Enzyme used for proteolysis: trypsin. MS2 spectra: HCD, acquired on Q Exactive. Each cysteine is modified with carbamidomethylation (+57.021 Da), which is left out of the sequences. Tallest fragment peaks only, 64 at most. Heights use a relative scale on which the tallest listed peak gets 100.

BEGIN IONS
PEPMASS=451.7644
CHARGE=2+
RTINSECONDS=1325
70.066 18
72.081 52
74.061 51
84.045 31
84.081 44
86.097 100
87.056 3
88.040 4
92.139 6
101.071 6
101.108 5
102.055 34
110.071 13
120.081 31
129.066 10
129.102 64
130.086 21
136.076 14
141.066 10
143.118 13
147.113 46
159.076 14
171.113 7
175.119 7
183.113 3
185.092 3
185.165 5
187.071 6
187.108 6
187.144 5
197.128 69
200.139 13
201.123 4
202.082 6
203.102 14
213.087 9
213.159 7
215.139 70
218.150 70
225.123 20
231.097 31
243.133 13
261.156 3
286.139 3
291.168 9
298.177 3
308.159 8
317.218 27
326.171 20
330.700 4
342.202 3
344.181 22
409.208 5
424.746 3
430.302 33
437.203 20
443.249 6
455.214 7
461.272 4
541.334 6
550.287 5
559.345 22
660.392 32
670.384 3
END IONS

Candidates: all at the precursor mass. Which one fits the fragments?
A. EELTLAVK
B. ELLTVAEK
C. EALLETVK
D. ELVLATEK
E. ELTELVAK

Best fit: E
Matched b and y ions stand at 3 for A, 4 for B, 1 for C, 5 for D and 9 for E.

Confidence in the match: very high
Peak annotations: 72.081 = imm V, 74.061 = imm T, 84.045 = imm E-H2O, 84.081 = imm K-NH3, 86.097 = imm L/I, 101.108 = imm K, 102.055 = a1+, 129.102 = y1-H2O+, 130.086 = y1-NH3+, 143.118 = internal-VA-CO, 147.113 = y1+, 171.113 = internal-VA, 185.165 = internal-LV-CO, 200.139 = y2-H2O+, 201.123 = y2-NH3+, 203.102 = internal-TE-CO, 213.087 = internal-TE-H2O, 213.159 = internal-LV, 215.139 = a2+, 218.150 = y2+, 225.123 = b2-H2O+, 231.097 = internal-TE, 243.133 = b2+, 317.218 = y3+, 326.171 = b3-H2O+, 330.700 = y6++, 342.202 = internal-ELV, 344.181 = b3+, 430.302 = y4+, 443.249 = prec-NH3++, 455.214 = b4-H2O+, 541.334 = y5-H2O+, 559.345 = y5+, 660.392 = y6+